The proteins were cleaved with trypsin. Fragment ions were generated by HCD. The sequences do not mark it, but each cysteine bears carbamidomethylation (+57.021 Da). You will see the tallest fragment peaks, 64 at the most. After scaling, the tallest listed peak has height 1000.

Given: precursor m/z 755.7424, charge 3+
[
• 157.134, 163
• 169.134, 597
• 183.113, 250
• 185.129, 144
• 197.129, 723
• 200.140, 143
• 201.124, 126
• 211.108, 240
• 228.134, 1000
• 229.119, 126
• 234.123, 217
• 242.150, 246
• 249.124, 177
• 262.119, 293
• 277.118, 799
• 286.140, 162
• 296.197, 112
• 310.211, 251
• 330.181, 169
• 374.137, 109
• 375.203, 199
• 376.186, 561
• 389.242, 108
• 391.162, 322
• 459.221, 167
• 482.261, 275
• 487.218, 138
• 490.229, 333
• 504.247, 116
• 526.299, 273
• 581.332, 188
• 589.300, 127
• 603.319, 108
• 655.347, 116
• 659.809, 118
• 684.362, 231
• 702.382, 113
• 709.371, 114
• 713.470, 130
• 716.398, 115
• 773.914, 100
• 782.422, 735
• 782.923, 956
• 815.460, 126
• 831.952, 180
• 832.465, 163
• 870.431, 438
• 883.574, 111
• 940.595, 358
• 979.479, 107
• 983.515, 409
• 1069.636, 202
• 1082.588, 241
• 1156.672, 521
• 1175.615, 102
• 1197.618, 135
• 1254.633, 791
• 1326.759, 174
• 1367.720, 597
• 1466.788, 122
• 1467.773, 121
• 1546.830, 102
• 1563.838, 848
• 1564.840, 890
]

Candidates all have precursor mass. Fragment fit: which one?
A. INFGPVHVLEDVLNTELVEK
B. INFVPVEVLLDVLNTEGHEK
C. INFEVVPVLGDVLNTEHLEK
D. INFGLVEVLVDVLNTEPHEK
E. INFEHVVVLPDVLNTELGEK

Candidate C. b and y ions matched to peaks: 2 for A, 6 for B, 19 for C, 2 for D and 4 for E.

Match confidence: high
Fragment matches:
m/z 169.134: internal VP-CO
m/z 197.129: internal VP
m/z 200.140: a(2)+
m/z 201.124: internal EV-CO
m/z 211.108: b(2)-NH3+
m/z 228.134: b(2)+
m/z 229.119: internal EV
m/z 234.123: internal NF-CO
m/z 249.124: internal FE-CO
m/z 262.119: internal NF
m/z 277.118: internal FE
m/z 286.140: internal LGD
m/z 296.197: internal VVP
m/z 310.211: internal PVL
m/z 375.203: b(3)+
m/z 376.186: internal FEV
m/z 389.242: y(3)+
m/z 391.162: internal NFE
m/z 482.261: internal PVLGD
m/z 487.218: b(4)-NH3+
m/z 490.229: internal NFEV
m/z 504.247: b(4)+
m/z 526.299: y(4)+
m/z 581.332: internal PVLGDV
m/z 603.319: b(5)+
m/z 655.347: y(5)+
m/z 684.362: y(12)++
m/z 702.382: b(6)+
m/z 773.914: y(14)-NH3++
m/z 782.422: y(14)++
m/z 782.923: y(14)++ isotope
m/z 831.952: y(15)++
m/z 870.431: y(7)+
m/z 983.515: y(8)+
m/z 1082.588: y(9)+
m/z 1197.618: y(10)+
m/z 1254.633: y(11)+
m/z 1367.720: y(12)+
m/z 1466.788: y(13)+
m/z 1563.838: y(14)+
m/z 1564.840: y(14)+ isotope